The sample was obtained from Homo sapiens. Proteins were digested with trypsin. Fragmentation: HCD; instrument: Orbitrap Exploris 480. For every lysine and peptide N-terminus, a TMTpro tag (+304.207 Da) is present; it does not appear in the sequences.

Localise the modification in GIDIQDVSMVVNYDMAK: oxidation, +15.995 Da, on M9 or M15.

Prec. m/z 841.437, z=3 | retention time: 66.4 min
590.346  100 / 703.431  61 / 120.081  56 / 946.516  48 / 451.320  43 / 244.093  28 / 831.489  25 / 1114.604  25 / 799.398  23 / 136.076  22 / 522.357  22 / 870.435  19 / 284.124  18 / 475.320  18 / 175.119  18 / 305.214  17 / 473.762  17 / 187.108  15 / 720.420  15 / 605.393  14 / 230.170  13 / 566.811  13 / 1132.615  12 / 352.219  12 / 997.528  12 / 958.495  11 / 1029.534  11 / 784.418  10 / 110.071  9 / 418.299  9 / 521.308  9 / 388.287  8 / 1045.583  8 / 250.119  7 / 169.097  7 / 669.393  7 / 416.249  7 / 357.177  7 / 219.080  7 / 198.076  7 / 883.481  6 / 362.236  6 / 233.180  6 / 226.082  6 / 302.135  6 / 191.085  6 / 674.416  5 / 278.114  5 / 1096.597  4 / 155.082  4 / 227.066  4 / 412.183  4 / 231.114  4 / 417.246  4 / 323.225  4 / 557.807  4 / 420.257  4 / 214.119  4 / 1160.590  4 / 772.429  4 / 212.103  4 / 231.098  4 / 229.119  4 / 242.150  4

Judged by y3 at 669.393, y4 at 784.418 and y7 at 1160.590, the fit is to M15 and not to M9. M15 is the modified position, so the peptide reads GIDIQDVSMVVNYDM(+15.99)AK.

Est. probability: 99%
Ions assigned: y1 at 451.320, y2 at 522.357, y3 at 669.393, y4 at 784.418, y7 at 1160.590, b1 at 362.236, b2 at 475.320, b3 at 590.346, b4 at 703.431, b5 at 831.489, b6 at 946.516, b7 at 1045.583, b8 at 1132.615, y3-CH4SO at 605.393, y4-CH4SO at 720.420, y5-CH4SO at 883.481, y6-CH4SO at 997.528, y7-CH4SO at 1096.597, b8-H2O at 1114.604, int. VS-H2O at 169.097, int. VS at 187.108, int. SM-CO at 191.085, int. VN at 214.119, int. SM at 219.080, int. ID at 229.119, int. MV at 231.114, int. IQ at 242.150, int. QD at 244.093, int. NY-CO at 250.119, int. NY at 278.114, int. DVS-H2O at 284.124, int. DVS at 302.135, int. DIQ at 357.177, imm. Y at 136.076, cleaved tag at 305.214